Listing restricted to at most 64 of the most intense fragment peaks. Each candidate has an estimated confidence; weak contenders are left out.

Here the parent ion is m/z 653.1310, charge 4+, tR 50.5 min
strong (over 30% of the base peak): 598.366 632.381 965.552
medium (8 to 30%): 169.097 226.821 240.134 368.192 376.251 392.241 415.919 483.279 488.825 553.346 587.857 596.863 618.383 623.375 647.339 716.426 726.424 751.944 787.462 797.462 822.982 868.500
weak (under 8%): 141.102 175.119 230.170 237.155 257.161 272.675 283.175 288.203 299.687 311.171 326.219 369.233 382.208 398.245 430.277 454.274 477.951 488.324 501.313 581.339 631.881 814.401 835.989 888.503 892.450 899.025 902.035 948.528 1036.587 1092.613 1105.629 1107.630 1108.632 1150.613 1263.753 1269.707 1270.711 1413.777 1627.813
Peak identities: 175.119 (y1 +R), 430.277 (y4 +LAA), 501.313 (y5 +A), 598.366 (y6 +P), 299.687 (y6 2+), 726.424 (y7 +Q), 797.462 (y8 +A), 868.500 (y9 +A), 965.552 (y10 +P), 483.279 (y10 2+), 1036.587 (y11 +A), 1107.630 (y12 +A), 376.251 (b1 +[TMTpro]-A), 488.825 (b4 2+ +PAK[TMTpro]), 553.346 (b5 2+ +E), 596.863 (b6 2+ +S), 1263.753 (b7 +A), 632.381 (b7 2+), 716.426 (b9 2+ +PA), 751.944 (b10 2+ +A), 787.462 (b11 2+ +A), 822.982 (b12 2+ +A), 581.339 (y6-NH3), 948.528 (y10-NH3), 1108.632 (y21-H2O 2+), 587.857 (b6-H2O 2+), 623.375 (b7-H2O 2+), 141.102 (int PA-CO), 169.097 (int PA), 240.134 (int APA), 311.171 (int APAA), 368.192 (int PAAQ), 382.208 (int PAAAA)
Candidate peptides:
- [TMTpro]-APAK[TMTpro]ESAPAAAAPAAQPALAAR	99%
Modifications: a TMTpro tag on the N-terminus and a TMTpro tag on K4
Elemental formula: C103[13C]14H195N29[15N]4O33
Error: +0.1 ppm
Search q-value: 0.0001
Measured neutral mass: 2608.495 Da
Stretches of unproven order: P2-K4, P8-A9, L19-A21

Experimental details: The sample was digested using trypsin. Note that the instrument was Orbitrap Fusion Lumos.